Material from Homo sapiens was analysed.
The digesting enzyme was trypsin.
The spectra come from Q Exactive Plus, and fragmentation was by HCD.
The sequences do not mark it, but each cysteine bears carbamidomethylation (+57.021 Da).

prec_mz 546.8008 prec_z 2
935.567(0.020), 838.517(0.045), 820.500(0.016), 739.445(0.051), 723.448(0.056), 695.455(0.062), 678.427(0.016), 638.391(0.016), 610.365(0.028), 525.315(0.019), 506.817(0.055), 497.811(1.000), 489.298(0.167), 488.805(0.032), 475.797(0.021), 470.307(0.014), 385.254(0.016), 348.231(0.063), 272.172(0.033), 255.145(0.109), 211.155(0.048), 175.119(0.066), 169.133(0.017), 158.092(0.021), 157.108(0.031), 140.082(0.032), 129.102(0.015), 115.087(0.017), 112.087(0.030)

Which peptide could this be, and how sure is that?
RVTIAS[Phospho]LPR, 0.99

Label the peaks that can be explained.
175.12 (y1); 272.17 (y2); 385.25 (y3); 470.31 (b4); 157.11 (y1-H2O); 158.09 (y1-NH3); 255.15 (y2-NH3); 525.32 (y5-H3PO4); 638.39 (y6-H3PO4); 739.45 (y7-H3PO4); 838.52 (y8-H3PO4); 610.37 (b6-H3PO4); 723.45 (b7-H3PO4); 820.50 (b8-H3PO4); 497.81 (precursor-H3PO4++); 112.09 (imm. R-NH3)

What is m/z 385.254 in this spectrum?
m/z 385.254 is y3: the last 3 residues (LPR), charge 1+.

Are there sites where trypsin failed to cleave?
The missed-cleavage count is 1, with no cut after R1.

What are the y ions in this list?
y1, y2 and y3.